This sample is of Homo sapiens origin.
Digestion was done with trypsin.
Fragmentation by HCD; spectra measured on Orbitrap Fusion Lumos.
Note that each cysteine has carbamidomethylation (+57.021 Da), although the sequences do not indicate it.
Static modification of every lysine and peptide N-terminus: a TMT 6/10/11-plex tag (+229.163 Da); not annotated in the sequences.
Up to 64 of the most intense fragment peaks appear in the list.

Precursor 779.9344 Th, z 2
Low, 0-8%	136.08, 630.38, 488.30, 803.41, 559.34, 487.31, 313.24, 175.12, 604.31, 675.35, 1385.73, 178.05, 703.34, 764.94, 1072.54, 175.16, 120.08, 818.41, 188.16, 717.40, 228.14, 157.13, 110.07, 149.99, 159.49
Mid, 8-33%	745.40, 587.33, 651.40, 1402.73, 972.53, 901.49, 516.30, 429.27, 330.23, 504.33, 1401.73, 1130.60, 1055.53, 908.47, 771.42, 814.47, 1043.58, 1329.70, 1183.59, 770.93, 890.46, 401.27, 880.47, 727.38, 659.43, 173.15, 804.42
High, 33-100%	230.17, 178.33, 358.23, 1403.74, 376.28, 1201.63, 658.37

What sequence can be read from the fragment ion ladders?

Precursor m/z 779.9344, charge 2+, neutral mass 1557.854 Da.

From the C-terminus, the y series, with water plus one proton (19.018) as its origin:
y1 376.28: +357.26 = K(+229.16)
y2 504.33: +128.05 = Q
y3 651.40: +147.07 = F
y4 814.47: +163.07 = Y
y5 901.49: +87.02 = S
y6 972.53: +71.04 = A
y7 1043.58: +71.05 = A
y8 1130.60: +87.02 = S
y9 1201.63: +71.03 = A
How far from the last y ion to MH+? 357.23 = Q with the terminal +229.16

b series read N-terminus first; origin at a proton (1.007):
b1 358.23: +357.22 = Q with the terminal +229.16
b2 429.27: +71.04 = A
b3 516.30: +87.03 = S
b4 587.33: +71.03 = A
b5 658.37: +71.04 = A
b6 745.40: +87.03 = S
b7 908.47: +163.07 = Y
b8 1055.53: +147.06 = F
b9 1183.59: +128.06 = Q
What is left from the last b ion to MH+ less water: 357.26 = K(+229.16)

The matched peptide reads QASAASYFQK and has a calculated mass of 1557.856 Da.

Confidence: confident, 99%
Identified fragments: 120.08 immonium F | 136.08 immonium Y | 230.17 whole tag | 330.23 a1 | 358.23 b1 | 376.28 y1 | 401.27 a2 | 429.27 b2 | 487.31 y2-NH3 | 488.30 a3 | 504.33 y2 | 516.30 b3 | 559.34 a4 | 587.33 b4 | 630.38 a5 | 651.40 y3 | 658.37 b5 | 745.40 b6 | 770.93 precursor-H2O^2+ | 771.42 precursor-NH3^2+ | 814.47 y4 | 880.47 a7 | 890.46 b7-H2O | 901.49 y5 | 908.47 b7 | 972.53 y6 | 1043.58 y7 | 1055.53 b8 | 1130.60 y8 | 1183.59 b9 | 1201.63 y9